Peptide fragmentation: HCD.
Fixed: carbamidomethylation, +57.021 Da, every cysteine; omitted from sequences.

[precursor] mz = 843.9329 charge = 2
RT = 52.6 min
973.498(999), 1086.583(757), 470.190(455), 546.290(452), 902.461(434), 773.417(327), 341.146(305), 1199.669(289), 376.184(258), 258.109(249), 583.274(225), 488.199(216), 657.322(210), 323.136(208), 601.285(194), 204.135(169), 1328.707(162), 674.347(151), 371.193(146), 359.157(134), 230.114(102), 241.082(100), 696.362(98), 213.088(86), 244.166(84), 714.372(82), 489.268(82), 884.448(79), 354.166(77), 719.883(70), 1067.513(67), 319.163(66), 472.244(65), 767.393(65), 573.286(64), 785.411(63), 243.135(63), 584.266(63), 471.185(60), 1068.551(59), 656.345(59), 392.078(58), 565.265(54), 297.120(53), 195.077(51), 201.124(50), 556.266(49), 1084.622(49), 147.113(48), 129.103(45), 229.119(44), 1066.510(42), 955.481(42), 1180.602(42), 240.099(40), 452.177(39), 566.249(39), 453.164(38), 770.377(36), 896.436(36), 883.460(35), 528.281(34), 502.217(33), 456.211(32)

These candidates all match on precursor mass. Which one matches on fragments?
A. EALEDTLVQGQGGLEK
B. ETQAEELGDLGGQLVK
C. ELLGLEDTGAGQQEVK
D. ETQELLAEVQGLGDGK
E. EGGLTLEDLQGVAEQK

D

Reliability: good
Marked peaks:
y10: 973.498
y11: 1086.583
b4-H2O: 470.190
y6: 546.290
y9: 902.461
y8: 773.417
b3-H2O: 341.146
y12: 1199.669
y4: 376.184
internal QE: 258.109
b5-H2O: 583.274
b4: 488.199
y7-NH3: 657.322
b5: 601.285
y2: 204.135
y13: 1328.707
y7: 674.347
internal QEL: 371.193
b3: 359.157
internal TQ: 230.114
b6-H2O: 696.362
b2-H2O: 213.088
b6: 714.372
y5: 489.268
y9-H2O: 884.448
y14-H2O++: 719.883
y3: 319.163
y5-NH3: 472.244
b7-H2O: 767.393
a5: 573.286
b7: 785.411
internal EL: 243.135
y7-H2O: 656.345
internal EV-CO: 201.124
y1: 147.113
y1-H2O: 129.103
internal EV: 229.119
y10-H2O: 955.481
internal QE-H2O: 240.099
b8-H2O: 896.436
y6-H2O: 528.281